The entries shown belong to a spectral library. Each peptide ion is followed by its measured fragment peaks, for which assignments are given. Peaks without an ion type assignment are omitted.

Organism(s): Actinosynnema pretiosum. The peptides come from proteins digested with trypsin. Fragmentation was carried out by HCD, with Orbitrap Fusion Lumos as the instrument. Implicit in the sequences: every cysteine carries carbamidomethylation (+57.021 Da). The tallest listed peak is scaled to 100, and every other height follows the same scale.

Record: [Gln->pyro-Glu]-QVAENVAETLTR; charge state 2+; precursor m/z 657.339
102.055, int 10 immonium E
173.092, int 8 internal AE-CO
175.119, int 19 y1
183.113, int 10 a2
186.123, int 7 internal NV-CO
201.087, int 38 internal AE
214.118, int 5 internal NV
215.138, int 5 internal TL
226.082, int 11 internal EN-H2O
244.092, int 12 internal EN
254.149, int 6 a3
259.139, int 14 y2-NH3
276.166, int 10 y2
282.144, int 18 b3
284.123, int 5 internal AET-H2O
297.119, int 9 internal AEN-H2O
302.134, int 9 internal AET
315.129, int 19 internal AEN
372.224, int 5 y3-NH3
389.250, int 8 y3
411.186, int 9 b4
490.298, int 37 y4
601.330, int 7 y5-H2O
619.340, int 36 y5
624.297, int 12 b6
672.368, int 7 y6-H2O
690.377, int 100 y6
789.446, int 30 y7
886.460, int 10 y8-NH3
903.488, int 35 y8
1015.503, int 6 y9-NH3
1032.527, int 6 y9
P(correct): 99%

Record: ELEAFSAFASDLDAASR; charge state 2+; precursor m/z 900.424
102.055, int 18 a1
120.081, int 51 immonium F
158.092, int 14 y1-NH3
175.119, int 35 y1
201.087, int 22 internal EA
215.139, int 68 a2
219.112, int 15 internal AF
225.123, int 33 b2-H2O
229.117, int 16 internal DL
243.132, int 40 b2
245.125, int 14 y2-NH3
262.150, int 27 y2
306.144, int 18 internal AFS
354.166, int 31 b3-H2O
404.223, int 100 y4
632.336, int 62 y6
834.399, int 26 y8
905.430, int 33 y9
1052.500, int 50 y10
1123.539, int 20 y11
1210.557, int 55 y12
1357.628, int 16 y13
P(correct): 99%

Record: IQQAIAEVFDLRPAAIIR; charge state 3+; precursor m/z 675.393
157.133, int 8 internal AI-CO
175.119, int 40 y1
185.128, int 12 internal AI
200.103, int 14 internal QA
201.087, int 17 internal AE
225.123, int 14 b2-NH3
242.150, int 29 b2
313.186, int 11 internal QAI
370.207, int 9 b3
455.303, int 100 y8²⁺
635.884, int 20 y11²⁺
640.414, int 54 y6
700.405, int 14 y12²⁺
735.924, int 38 y13²⁺
792.466, int 20 y14²⁺
792.968, int 25 y14²⁺ M+1
827.988, int 25 y15²⁺
828.488, int 33 y15²⁺ M+1
883.507, int 13 y16-NH3²⁺
892.012, int 17 y16²⁺
909.598, int 7 y8
1007.598, int 12 y9-NH3
1154.663, int 20 y10-NH3
1453.816, int 12 y13-NH3
P(correct): 99%

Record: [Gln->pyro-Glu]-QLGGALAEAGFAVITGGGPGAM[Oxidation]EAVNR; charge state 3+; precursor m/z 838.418
120.081, int 18 immonium F
175.119, int 13 y1
197.128, int 6 a2
201.087, int 6 internal AE
225.123, int 13 b2
254.148, int 15 a3
272.134, int 6 y2-NH3
276.133, int 20 internal AGF
282.145, int 24 b3
289.161, int 8 y2
311.170, int 26 a4
339.165, int 100 b4
347.170, int 10 internal AGFA
359.170, int 7 y6-H2O²⁺
382.207, int 26 a5
410.202, int 88 b5
459.268, int 14 y4
480.730, int 10 y9²⁺
495.294, int 9 a6
523.286, int 31 b6
588.309, int 10 y5
594.326, int 15 b7
671.342, int 9 y6-CH4SO
742.380, int 9 y7-CH4SO
799.407, int 12 y8-CH4SO
896.454, int 22 y9-CH4SO
953.474, int 8 y10-CH4SO
960.444, int 9 y9
1010.494, int 17 y11-CH4SO
1067.518, int 41 y12-CH4SO
1131.516, int 8 y12
1168.567, int 44 y13-CH4SO
1281.644, int 22 y14-CH4SO
P(correct): 98%